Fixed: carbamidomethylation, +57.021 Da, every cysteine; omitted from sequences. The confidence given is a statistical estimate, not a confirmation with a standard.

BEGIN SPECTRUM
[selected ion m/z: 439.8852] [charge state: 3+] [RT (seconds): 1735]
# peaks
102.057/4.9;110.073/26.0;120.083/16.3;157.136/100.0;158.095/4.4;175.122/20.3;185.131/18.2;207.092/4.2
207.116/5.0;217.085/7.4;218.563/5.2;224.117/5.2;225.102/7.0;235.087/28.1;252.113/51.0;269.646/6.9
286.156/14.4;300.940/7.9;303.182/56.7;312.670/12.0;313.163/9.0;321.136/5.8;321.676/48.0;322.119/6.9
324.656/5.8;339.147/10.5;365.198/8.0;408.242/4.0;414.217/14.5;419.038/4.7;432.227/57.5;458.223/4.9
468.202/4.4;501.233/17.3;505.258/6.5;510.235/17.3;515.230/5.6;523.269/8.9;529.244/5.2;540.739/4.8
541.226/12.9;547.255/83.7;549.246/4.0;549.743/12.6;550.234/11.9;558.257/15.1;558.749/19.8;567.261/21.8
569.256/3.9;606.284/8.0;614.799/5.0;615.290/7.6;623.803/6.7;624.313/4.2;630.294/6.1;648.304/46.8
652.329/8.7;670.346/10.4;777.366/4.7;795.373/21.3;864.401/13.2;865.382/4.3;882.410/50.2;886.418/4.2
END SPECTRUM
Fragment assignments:
m/z 175.12: y1 +R
m/z 303.18: y2 +Q
m/z 432.23: y3 +E
m/z 547.26: y4 +D
m/z 648.30: y5 +T
m/z 324.66: y5²⁺
m/z 795.37: y6 +F
m/z 882.41: y7 +S
m/z 510.24: y8²⁺ +H
m/z 567.26: y9²⁺ +N
m/z 623.80: y10²⁺ +L
m/z 185.13: b2 +AL
m/z 523.27: b5 +NHS
m/z 670.35: b6 +F
m/z 886.42: b8 +TD
m/z 158.10: y1-NH3
m/z 286.16: y2-NH3
m/z 414.22: y3-H2O
m/z 529.24: y4-H2O
m/z 630.29: y5-H2O
m/z 777.37: y6-H2O
m/z 864.40: y7-H2O
m/z 865.38: y7-NH3
m/z 501.23: y8-H2O²⁺
m/z 558.26: y9-H2O²⁺
m/z 558.75: y9-NH3²⁺
m/z 614.80: y10-H2O²⁺
m/z 615.29: y10-NH3²⁺
m/z 505.26: b5-H2O
m/z 652.33: b6-H2O
m/z 157.14: a2
m/z 207.09: int(HS-H2O)
m/z 217.09: int(TD)
m/z 224.12: int(NH-CO)
m/z 225.10: int(HS)
m/z 252.11: int(NH)
m/z 321.14: int(NHS-H2O)
m/z 339.15: int(NHS)
m/z 365.20: int(LNH)
m/z 102.06: immonium E
m/z 110.07: immonium H
m/z 120.08: immonium F
Top candidate: ALNHSFTDEQR (confidence 99%)
Calculated monoisotopic mass: 1316.6109 Da | Intensity explained: 79% | Backbone bonds with an ion: 10 of 10 | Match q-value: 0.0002 | From protein: Coproporphyrin III ferrochelatase (hemH, A0A2X0R689) | Protein positions: 162-172 | Residues the ladder does not order: none

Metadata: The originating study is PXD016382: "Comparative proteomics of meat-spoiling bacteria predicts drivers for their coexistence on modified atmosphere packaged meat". The sample: material: bacterial cells; medium: meat simulation medium; time: exponential growth phase. Enzymatic digestion was performed using trypsin. Fragmentation was carried out by HCD, with Q Exactive HF-X as the instrument.